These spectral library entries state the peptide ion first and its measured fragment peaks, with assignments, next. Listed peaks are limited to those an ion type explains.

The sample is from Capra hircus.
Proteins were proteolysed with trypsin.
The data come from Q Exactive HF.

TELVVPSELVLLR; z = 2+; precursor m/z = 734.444
	102.06 (int. 1) = immonium E
	158.09 (int. 2) = y1-NH3
	171.15 (int. 2) = internal VV-CO
	175.12 (int. 17) = y1
	185.09 (int. 6) = internal PS
	185.16 (int. 13) = internal LV-CO
	197.13 (int. 1) = internal VP
	199.14 (int. 2) = internal VV
	203.10 (int. 29) = a2
	213.09 (int. 2) = b2-H2O
	213.16 (int. 12) = internal LV
	215.14 (int. 2) = internal EL-CO
	231.10 (int. 100) = b2
	243.13 (int. 5) = internal EL
	271.18 (int. 2) = y2-NH3
	288.20 (int. 3) = y2
	296.12 (int. 6) = internal PSE-H2O
	312.16 (int. 6) = internal SEL-H2O
	314.14 (int. 13) = internal PSE
	316.19 (int. 1) = a3
	326.17 (int. 3) = b3-H2O
	330.17 (int. 5) = internal SEL
	342.20 (int. 3) = internal ELV
	344.18 (int. 47) = b3
	384.26 (int. 2) = y3-NH3
	401.29 (int. 3) = y3
	413.20 (int. 2) = internal VPSE
	415.25 (int. 5) = a4
	425.24 (int. 2) = b4-H2O
	427.22 (int. 21) = internal PSEL
	429.23 (int. 2) = internal SELV
	443.25 (int. 6) = b4
	463.79 (int. 2) = y8^2
	500.35 (int. 3) = y4
	526.29 (int. 14) = internal PSELV
	611.38 (int. 2) = a6
	613.44 (int. 9) = y5
	621.36 (int. 1) = b6-H2O
	639.37 (int. 6) = b6
	742.49 (int. 3) = y6
	829.51 (int. 7) = y7
	908.56 (int. 4) = y8-H2O
	909.54 (int. 3) = y8-NH3
	926.57 (int. 79) = y8
	1025.64 (int. 26) = y9
	1124.70 (int. 13) = y10
	1237.79 (int. 5) = y11
Conf.: very strong

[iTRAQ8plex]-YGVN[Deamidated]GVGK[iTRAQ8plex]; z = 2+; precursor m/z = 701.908
	136.08 (int. 10) = immonium Y
	305.21 (int. 40) = whole tag
	440.28 (int. 41) = a1
	451.31 (int. 29) = y1
	468.27 (int. 92) = b1
	508.34 (int. 47) = y2
	525.29 (int. 100) = b2
	596.37 (int. 36) = a3
	607.41 (int. 12) = y3
	624.36 (int. 50) = b3
	664.43 (int. 97) = y4
	739.39 (int. 67) = b4
	779.45 (int. 52) = y5
	796.41 (int. 27) = b5
	867.48 (int. 10) = a6
	895.48 (int. 12) = b6
	935.54 (int. 24) = y7
Conf.: very strong

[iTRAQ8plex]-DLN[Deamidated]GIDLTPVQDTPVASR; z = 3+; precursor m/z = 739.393
	101.07 (int. 12) = immonium Q
	169.13 (int. 71) = internal PV-CO
	175.12 (int. 26) = y1
	197.13 (int. 25) = internal PV
	201.12 (int. 14) = internal LN[Deamidated]-CO
	215.14 (int. 6) = internal LT
	229.12 (int. 9) = internal LN[Deamidated]
	268.17 (int. 5) = internal PVA
	286.14 (int. 7) = internal LN[Deamidated]G
	316.16 (int. 9) = y3-NH3
	325.19 (int. 15) = internal PVQ
	330.17 (int. 7) = internal DLT
	333.19 (int. 8) = y3
	420.24 (int. 58) = b1
	440.21 (int. 6) = internal PVQD
	505.32 (int. 5) = a2
	512.28 (int. 9) = y5-NH3
	529.31 (int. 36) = y5
	533.32 (int. 19) = b2
	612.35 (int. 6) = y6-H2O
	630.36 (int. 60) = y6
	648.35 (int. 50) = b3
	705.37 (int. 78) = b4
	728.36 (int. 5) = y7-NH3
	745.38 (int. 32) = y7
	790.47 (int. 12) = a5
	818.45 (int. 19) = b5
	856.42 (int. 10) = y8-NH3
	873.44 (int. 51) = y8
	915.48 (int. 9) = b6-H2O
	933.48 (int. 100) = b6
	972.51 (int. 16) = y9
	1046.56 (int. 8) = b7
	1052.55 (int. 8) = y10-NH3
	1069.57 (int. 71) = y10
	1129.60 (int. 10) = b8-H2O
Conf.: very strong